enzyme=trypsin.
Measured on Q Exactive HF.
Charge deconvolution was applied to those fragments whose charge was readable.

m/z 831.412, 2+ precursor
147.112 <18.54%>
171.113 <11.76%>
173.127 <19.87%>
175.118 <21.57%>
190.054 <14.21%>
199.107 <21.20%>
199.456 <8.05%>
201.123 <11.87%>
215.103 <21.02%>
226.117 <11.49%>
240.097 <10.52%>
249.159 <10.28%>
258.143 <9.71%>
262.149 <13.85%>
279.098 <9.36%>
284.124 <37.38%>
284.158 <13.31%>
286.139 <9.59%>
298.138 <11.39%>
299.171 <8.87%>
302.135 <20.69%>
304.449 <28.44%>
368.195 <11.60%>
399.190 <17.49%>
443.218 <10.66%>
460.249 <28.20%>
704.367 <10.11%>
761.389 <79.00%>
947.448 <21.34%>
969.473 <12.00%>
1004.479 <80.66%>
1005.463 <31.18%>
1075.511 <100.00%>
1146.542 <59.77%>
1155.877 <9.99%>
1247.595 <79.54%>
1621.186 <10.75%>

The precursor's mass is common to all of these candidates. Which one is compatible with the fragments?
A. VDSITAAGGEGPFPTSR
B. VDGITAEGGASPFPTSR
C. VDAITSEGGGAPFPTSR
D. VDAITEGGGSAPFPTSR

Pick A, VDSITAAGGEGPFPTSR. Ion types: b and y; matched: 12 for A, 5 for B, 7 for C and 6 for D.

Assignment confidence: 99%
Peak labels:
171.113	internal-PT-CO
173.127	internal-SI-CO
175.118	y1
199.107	internal-PT
201.123	internal-SI
215.103	b2
262.149	y2
284.124	b3-H2O
286.139	internal-PTS
302.135	b3
443.218	y4-NH3
460.249	y4
704.367	y6
761.389	y7
947.448	y9
1004.479	y10
1075.511	y11
1146.542	y12
1247.595	y13